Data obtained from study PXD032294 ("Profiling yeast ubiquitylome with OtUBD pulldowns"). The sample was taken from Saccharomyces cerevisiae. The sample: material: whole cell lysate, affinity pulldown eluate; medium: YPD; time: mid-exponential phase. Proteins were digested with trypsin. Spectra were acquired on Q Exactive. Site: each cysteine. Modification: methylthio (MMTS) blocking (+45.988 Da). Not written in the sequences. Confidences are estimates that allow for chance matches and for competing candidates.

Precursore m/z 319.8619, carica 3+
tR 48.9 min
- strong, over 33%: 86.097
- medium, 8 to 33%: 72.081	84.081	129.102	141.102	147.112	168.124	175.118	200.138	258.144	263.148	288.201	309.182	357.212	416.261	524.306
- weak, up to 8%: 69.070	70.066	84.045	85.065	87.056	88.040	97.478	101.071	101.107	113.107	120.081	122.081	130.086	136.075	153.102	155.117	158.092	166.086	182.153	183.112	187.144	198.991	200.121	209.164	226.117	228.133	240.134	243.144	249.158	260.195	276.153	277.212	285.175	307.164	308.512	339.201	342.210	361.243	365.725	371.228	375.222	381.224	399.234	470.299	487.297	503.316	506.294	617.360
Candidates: {"NILNKVEK": "near certain, 99%"}
Modified residues: none; Mass error: -1.7 ppm; Bond coverage: 6 of 7; Source protein: Nucleolar complex protein 14 (NOP14, Q99207); Position in protein: 683-690; Taxon: Saccharomyces cerevisiae
Assigned peaks:
| m/z | ion |
|---|---|
| 72.081 | imm. V |
| 84.045 | imm. E-H2O |
| 84.081 | imm. K-NH3 |
| 86.097 | imm. L/I |
| 87.056 | a1+ |
| 101.107 | imm. K |
| 129.102 | y1-H2O+ |
| 130.086 | y1-NH3+ |
| 147.112 | y1+ |
| 200.138 | a2+ |
| 228.133 | b2+ |
| 243.144 | NK internal |
| 258.144 | y2-H2O+ |
| 276.153 | y2+ |
| 309.182 | y5++ |
| 342.210 | NKV internal |
| 357.212 | y3-H2O+ |
| 365.725 | y6++ |
| 375.222 | y3+ |
| 503.316 | y4+ |
| 617.360 | y5+ |